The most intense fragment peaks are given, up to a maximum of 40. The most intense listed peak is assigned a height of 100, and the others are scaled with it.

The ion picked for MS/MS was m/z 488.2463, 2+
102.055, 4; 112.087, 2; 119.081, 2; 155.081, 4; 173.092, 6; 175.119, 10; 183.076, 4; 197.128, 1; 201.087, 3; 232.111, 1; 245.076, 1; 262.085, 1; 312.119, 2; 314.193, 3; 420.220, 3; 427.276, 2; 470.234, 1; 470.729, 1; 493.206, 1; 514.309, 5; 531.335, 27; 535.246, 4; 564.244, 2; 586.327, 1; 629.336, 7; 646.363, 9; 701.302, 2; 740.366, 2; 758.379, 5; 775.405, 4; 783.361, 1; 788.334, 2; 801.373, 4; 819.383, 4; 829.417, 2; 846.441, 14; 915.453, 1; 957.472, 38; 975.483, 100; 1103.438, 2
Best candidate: EAEDSLRR
Match confidence: confident, 99%
Elemental formula: C38H66N14O16 | Monoisotopic mass: 974.4781 Da | Explained intensity: 74% | Bonds covered: 5 of 7 | Observed mass: 974.478 Da | Order not fixed by the main ion series: S5-R7
Peak labels: 175.12 = y1; 531.34 = y4; 646.36 = y5; 775.41 = y6; 846.44 = y7; 201.09 = b2; 801.37 = b7; 314.19 = y2-NH3; 427.28 = y3-NH3; 514.31 = y4-NH3; 629.34 = y5-NH3; 758.38 = y6-NH3; 829.42 = y7-NH3; 183.08 = b2-H2O; 312.12 = b3-H2O; 783.36 = b7-H2O; 102.06 = a1; 173.09 = a2; 975.48 = prec; 112.09 = imm(R-NH3)

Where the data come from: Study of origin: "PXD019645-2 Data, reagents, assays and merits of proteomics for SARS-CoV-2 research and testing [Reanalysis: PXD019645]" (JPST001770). Proteins were subjected to digestion with trypsin. Mass spectrometer used: Orbitrap Fusion Lumos.